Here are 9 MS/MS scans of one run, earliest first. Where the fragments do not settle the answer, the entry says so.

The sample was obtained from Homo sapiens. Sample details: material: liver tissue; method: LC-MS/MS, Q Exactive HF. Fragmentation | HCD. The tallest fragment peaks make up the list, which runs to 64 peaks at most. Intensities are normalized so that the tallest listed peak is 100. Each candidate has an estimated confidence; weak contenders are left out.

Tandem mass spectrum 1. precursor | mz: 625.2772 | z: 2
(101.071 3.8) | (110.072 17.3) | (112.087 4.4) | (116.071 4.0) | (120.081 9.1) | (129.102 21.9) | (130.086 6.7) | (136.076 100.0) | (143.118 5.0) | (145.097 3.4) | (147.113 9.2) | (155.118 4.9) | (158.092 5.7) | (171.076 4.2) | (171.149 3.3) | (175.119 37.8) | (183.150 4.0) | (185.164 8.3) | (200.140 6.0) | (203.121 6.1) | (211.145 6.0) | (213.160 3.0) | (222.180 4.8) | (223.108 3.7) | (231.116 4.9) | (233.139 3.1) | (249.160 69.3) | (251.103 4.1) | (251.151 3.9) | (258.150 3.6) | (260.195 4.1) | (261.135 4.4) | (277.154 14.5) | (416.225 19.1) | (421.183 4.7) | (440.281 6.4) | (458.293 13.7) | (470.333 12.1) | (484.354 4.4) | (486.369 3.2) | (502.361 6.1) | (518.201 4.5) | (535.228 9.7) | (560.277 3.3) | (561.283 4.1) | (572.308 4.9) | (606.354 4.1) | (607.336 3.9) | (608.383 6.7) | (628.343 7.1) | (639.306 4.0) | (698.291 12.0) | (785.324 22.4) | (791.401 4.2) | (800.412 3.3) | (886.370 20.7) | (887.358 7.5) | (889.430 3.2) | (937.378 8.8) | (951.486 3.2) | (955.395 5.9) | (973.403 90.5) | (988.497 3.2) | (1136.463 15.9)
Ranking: {"LYSTSYNMDR": "confident, 99%"}
Explained intensity: 59%
Residues whose order the peaks leave open: M8-D9
Marked peaks:
immonium R-NH3: 112.087
immonium Y: 136.076
y1-NH3: 158.092
y1: 175.119
int. YS-CO: 223.108
a2: 249.160
int. YS: 251.103
b2: 277.154
y3: 421.183
y4-NH3: 518.201
y4: 535.228
y5: 698.291
y6: 785.324
y7: 886.370
y8-H2O: 955.395
y8: 973.403
y9: 1136.463

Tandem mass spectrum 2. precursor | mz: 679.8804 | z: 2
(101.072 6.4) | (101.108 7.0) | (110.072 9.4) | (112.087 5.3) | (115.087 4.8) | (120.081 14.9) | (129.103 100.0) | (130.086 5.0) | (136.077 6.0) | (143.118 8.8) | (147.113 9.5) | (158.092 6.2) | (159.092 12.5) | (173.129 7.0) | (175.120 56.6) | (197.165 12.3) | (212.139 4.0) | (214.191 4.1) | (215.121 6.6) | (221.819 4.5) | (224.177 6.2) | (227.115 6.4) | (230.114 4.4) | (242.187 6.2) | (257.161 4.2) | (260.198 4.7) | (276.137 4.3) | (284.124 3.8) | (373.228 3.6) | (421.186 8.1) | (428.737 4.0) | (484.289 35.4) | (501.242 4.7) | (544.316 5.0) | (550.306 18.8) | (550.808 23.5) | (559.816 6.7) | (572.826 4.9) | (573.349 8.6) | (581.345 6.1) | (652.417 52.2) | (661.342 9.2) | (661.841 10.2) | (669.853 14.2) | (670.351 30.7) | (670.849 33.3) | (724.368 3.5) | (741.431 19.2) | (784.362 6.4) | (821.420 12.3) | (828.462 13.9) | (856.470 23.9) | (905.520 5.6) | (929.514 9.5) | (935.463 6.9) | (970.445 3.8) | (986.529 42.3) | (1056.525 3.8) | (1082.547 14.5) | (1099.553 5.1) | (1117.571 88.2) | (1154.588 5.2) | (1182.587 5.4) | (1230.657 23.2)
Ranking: {"KIMGTSPLQIDR": "confident, 99%"}
Explained intensity: 34%
Residues whose order the peaks leave open: T5-S6, P7-L8, Q9-D11
Marked peaks:
immonium Q: 101.072
a1: 101.108
immonium R-NH3: 112.087
y1-NH3: 158.092
y1: 175.120
a2: 214.191
b2-H2O: 224.177
b2: 242.187
b3: 373.228
y6: 741.431
b8: 828.462
y8: 929.514
y9: 986.529
y10-H2O: 1099.553
y10: 1117.571
y11: 1230.657

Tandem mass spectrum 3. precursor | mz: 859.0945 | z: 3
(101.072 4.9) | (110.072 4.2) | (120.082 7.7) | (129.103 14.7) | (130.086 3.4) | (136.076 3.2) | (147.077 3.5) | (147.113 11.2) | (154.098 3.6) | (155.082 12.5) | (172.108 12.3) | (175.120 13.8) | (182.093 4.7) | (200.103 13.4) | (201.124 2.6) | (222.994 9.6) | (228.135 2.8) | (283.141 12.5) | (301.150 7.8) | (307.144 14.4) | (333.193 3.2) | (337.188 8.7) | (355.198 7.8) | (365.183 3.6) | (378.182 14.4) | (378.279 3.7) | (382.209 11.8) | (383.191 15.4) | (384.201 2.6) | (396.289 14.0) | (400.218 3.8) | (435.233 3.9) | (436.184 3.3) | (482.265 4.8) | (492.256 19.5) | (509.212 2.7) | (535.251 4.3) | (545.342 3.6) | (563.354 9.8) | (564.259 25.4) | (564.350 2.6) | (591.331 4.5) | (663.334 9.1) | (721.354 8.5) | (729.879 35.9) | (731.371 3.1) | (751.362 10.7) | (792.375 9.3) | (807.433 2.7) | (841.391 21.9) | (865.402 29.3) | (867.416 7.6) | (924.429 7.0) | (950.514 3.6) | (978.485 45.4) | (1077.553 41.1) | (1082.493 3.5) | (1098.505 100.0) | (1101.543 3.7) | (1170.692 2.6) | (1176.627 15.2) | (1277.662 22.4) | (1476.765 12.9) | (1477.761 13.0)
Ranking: {"[Acetyl]-NPASLDEMAKQATVVLNC[Carbamidomethyl]VGPYR": "fairly confident, 95%"}
Explained intensity: 43%
Residues whose order the peaks leave open: N1-K10, Q11-A12, P21-Y22
Marked peaks:
immonium Q: 101.072
immonium Y: 136.076
y1: 175.120
int. QAT-H2O: 283.141
int. QAT: 301.150
b3-H2O: 307.144
int. QATV: 400.218
y3: 435.233
y4: 492.256
y5: 591.331
y13-H2O(2+): 729.879
y6: 751.362
y7: 865.402
y8: 978.485
y9: 1077.553
b10-NH3: 1082.493
y10: 1176.627
y11: 1277.662
y13: 1476.765
y13 iso1: 1477.761

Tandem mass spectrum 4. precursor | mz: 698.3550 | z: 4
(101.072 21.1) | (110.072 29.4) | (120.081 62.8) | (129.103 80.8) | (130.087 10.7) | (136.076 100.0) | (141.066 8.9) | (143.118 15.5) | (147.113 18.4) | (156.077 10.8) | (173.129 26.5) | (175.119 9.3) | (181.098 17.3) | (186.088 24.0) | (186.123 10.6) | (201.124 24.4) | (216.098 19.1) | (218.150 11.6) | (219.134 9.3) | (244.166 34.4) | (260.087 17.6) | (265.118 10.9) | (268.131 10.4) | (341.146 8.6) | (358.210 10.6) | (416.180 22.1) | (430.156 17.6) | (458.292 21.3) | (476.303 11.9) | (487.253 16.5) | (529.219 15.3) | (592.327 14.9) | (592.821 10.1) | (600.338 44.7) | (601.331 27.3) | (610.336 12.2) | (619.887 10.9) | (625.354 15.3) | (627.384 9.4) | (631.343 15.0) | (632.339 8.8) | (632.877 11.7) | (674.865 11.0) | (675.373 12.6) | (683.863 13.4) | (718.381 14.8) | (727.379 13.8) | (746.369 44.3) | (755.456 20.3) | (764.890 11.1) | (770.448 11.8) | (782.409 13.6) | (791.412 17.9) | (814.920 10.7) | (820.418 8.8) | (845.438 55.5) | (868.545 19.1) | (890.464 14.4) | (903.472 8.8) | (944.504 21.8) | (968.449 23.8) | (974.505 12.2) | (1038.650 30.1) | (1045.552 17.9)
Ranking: {"KPIHHFLGTSTFSQYTVVDENAVAK isolated at M+1": "leaning, 75%", "KPIHHFLGTSTFSQ[Deamidated]YTVVDENAVAK": "doubtful, 15%"}
Marked peaks for the first candidate:
immonium Q: 101.072
immonium H: 110.072
immonium F: 120.081
y1-H2O: 129.103
y1-NH3: 130.087
immonium Y: 136.076
y1: 147.113
int. NA: 186.088
y2-NH3: 201.124
int. SQ: 216.098
y2: 218.150
int. YT: 265.118
int. DENA: 430.156
b4-H2O: 458.292
b4: 476.303
b11-H2O(2+): 601.331
b11(2+): 610.336
y6: 631.343
b12-H2O(2+): 674.865
b12-H2O(2+) iso1: 675.373
b12(2+): 683.863
b13-H2O(2+): 718.381
b13(2+): 727.379
y7: 746.369
b14-H2O(2+): 782.409
b14(2+): 791.412
y8: 845.438
y9: 944.504
y10: 1045.552

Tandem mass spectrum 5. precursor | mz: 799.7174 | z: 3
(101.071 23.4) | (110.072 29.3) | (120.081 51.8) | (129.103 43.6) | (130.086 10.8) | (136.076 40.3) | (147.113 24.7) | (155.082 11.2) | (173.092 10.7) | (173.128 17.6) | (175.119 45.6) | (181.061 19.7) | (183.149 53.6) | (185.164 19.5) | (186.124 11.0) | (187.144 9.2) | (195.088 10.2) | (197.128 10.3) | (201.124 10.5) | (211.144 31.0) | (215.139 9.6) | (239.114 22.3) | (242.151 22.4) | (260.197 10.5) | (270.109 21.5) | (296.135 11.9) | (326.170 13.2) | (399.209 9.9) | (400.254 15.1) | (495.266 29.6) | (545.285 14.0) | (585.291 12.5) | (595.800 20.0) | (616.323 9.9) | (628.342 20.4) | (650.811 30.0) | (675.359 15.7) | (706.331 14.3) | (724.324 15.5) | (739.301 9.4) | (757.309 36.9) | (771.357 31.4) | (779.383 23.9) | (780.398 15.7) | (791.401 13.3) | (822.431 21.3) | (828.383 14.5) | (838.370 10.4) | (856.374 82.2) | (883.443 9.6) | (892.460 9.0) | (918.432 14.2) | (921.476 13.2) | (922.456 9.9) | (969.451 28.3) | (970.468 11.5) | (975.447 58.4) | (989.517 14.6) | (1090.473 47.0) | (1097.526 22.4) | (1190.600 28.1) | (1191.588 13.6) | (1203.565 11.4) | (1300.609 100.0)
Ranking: {"THGESSTGVLQPLDGFGELC[Carbamidomethyl]HR": "confident, 99%"}
Explained intensity: 58%
Residues whose order the peaks leave open: T1-H2, E4-G8, G17-E18, L19-H21
Marked peaks:
immonium Q: 101.071
immonium H: 110.072
immonium F: 120.081
y1: 175.119
int. PL-CO: 183.149
int. HG: 195.088
int. PL: 211.144
b2: 239.114
int. LQ: 242.151
b3: 296.135
int. PLD: 326.170
y4: 585.291
y11(2+): 650.811
y12-NH3(2+): 706.331
b8-H2O: 739.301
b8: 757.309
y6: 771.357
a9: 828.383
b9-H2O: 838.370
b9: 856.374
y7: 918.432
b10: 969.451
y8: 975.447
y9: 1090.473
b11: 1097.526
y10: 1203.565
y11: 1300.609

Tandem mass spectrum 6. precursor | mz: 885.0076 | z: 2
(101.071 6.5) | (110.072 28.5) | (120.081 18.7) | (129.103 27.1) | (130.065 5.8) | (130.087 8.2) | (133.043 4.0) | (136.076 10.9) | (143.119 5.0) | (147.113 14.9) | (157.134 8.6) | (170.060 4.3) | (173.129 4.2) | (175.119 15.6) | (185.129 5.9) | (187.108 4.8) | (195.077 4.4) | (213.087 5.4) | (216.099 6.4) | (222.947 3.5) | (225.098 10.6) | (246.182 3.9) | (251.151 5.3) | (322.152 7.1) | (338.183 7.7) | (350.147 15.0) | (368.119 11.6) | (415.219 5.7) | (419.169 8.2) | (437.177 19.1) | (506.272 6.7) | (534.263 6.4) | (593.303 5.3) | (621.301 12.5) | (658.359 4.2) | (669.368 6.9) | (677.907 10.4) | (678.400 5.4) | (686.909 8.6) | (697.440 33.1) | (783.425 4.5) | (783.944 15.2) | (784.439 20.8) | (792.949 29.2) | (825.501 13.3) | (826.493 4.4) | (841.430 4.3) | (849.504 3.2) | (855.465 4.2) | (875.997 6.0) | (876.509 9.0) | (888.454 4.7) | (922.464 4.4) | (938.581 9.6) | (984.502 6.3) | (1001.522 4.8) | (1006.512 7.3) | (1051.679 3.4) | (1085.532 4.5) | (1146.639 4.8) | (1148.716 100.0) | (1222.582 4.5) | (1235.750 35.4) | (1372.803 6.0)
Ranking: {"ALPDHSPLLQPGLAALR": "confident, 99%"}
Explained intensity: 64%
Residues whose order the peaks leave open: A1-L2, P3-D4, P7-L8, P11-L16
Marked peaks:
immonium Q: 101.071
immonium H: 110.072
a2: 157.134
y1: 175.119
b2: 185.129
int. PD: 213.087
int. HS: 225.098
int. HSP: 322.152
int. PDH: 350.147
int. PDHS: 437.177
a5: 506.272
b5: 534.263
a6: 593.303
b6: 621.301
y13-H2O(2+): 677.907
y13-NH3(2+): 678.400
y13(2+): 686.909
y7: 697.440
y15-H2O(2+): 783.944
y15-NH3(2+): 784.439
y15(2+): 792.949
y8: 825.501
parent-H2O(2+): 875.997
y9: 938.581
y11: 1148.716
y12: 1235.750
y13: 1372.803

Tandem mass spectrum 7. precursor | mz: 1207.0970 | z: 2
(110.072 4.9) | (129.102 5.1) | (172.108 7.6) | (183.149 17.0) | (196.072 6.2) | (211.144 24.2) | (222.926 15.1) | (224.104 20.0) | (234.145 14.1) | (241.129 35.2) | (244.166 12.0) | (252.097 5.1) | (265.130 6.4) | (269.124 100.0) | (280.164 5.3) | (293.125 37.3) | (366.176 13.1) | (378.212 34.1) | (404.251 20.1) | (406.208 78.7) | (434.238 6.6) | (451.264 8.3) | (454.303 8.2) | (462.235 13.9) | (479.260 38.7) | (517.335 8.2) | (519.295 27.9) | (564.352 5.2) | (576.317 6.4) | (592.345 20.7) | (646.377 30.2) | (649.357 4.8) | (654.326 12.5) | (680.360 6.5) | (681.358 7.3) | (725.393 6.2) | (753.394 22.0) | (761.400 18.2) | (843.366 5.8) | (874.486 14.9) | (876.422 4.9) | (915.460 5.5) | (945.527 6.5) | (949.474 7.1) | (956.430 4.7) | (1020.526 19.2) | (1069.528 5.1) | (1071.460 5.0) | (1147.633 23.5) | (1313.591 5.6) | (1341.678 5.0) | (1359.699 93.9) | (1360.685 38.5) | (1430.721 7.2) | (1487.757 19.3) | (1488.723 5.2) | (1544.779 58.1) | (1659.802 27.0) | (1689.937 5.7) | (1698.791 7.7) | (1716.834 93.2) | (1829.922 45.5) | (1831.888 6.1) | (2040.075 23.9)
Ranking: {"[Acetyl]-M[Oxidation]ANPIIGNGGAPDTTALDELGLSK": "confident, 99%"}
Explained intensity: 24%
Residues whose order the peaks leave open: M1-N8, G10-A11, P12-T15, G21-L22, S23-K24
Marked peaks:
y1-H2O: 129.102
y2: 234.145
y4: 404.251
y5: 517.335
y6: 646.377
y13(2+): 680.360
y7: 761.400
y8: 874.486
y9: 945.527
y13-H2O: 1341.678
y13: 1359.699
y15: 1487.757
y16: 1544.779

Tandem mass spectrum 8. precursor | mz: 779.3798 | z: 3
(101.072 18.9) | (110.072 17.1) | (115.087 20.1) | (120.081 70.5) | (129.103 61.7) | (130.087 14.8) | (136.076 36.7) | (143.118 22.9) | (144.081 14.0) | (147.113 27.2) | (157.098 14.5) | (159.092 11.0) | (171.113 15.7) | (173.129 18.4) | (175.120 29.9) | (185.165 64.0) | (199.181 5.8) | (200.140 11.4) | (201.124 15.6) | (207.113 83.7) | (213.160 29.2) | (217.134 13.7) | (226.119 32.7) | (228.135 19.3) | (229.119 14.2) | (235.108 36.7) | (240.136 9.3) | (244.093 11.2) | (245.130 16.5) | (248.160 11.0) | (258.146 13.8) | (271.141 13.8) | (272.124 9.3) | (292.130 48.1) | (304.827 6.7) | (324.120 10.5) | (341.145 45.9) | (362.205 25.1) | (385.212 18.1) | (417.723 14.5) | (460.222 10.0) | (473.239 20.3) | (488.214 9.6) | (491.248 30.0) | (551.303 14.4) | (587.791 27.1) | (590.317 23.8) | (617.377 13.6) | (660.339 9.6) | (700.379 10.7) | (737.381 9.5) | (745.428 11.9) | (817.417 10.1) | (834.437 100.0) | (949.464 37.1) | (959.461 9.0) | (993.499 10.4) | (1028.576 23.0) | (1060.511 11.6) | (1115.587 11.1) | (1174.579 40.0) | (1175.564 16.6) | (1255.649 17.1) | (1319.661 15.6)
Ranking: {"SFGVNIDSLNNPQDPFVENTK isolated at M+1": "fairly confident, 90%"}
Explained intensity: 65%
Residues whose order the peaks leave open: S1-F2, V4-N11, P12-Q13
Marked peaks:
immonium Q: 101.072
immonium F: 120.081
y1-H2O: 129.103
y1-NH3: 130.087
y1: 147.113
int. GV: 157.098
int. SL-CO: 173.129
int. NI-CO: 200.140
int. SL: 201.124
a2: 207.113
int. PF-CO: 217.134
int. PQ: 226.119
int. NI: 228.135
int. ID: 229.119
b2: 235.108
int. QD: 244.093
int. PF: 245.130
y2: 248.160
int. GVN: 271.141
b3: 292.130
int. PQD: 341.145
y3: 362.205
y7(2+): 417.723
y4-H2O: 473.239
b5-NH3: 488.214
y4: 491.248
y10(2+): 587.791
y5: 590.317
y6: 737.381
y7-NH3: 817.417
y7: 834.437
y8: 949.464
y10: 1174.579

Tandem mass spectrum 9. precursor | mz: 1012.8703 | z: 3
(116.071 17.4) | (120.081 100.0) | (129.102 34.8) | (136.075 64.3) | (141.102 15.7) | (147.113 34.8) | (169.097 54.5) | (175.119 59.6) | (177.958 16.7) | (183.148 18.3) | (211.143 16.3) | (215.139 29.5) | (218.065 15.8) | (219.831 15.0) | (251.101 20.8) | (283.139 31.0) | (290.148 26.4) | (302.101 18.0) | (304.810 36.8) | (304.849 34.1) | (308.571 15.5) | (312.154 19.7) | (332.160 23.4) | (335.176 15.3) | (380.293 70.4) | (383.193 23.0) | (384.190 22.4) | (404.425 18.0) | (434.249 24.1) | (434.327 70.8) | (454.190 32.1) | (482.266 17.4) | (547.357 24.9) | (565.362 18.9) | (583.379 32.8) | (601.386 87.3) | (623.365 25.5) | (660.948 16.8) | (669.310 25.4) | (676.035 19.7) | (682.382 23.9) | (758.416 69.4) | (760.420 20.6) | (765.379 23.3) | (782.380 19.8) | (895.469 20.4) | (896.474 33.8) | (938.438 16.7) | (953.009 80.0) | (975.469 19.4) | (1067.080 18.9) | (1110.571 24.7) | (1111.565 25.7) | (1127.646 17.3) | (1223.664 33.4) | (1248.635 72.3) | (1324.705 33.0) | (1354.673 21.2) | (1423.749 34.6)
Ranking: {"YSVPANTGLDLPVDAVVTLSQHPNIVGMK isolated at M+1": "fairly confident, 90%"}
Explained intensity: 37%
Residues whose order the peaks leave open: Y1-S2, V3-L9, D10-L11, P12-V16, S20-Q21, P23-I25, G27-M28
Marked peaks:
y1-H2O: 129.102
immonium Y: 136.075
y1: 147.113
b2: 251.101
int. PAN: 283.139
int. PVD: 312.154
b3-H2O: 332.160
y3: 335.176
int. PVDA: 383.193
int. PANT: 384.190
y4: 434.249
y7: 758.416
y8: 895.469
y8 iso1: 896.474
y18(2+): 953.009
y20(2+): 1067.080
y10: 1110.571
y10 iso1: 1111.565
y11: 1223.664
y12: 1324.705
y13: 1423.749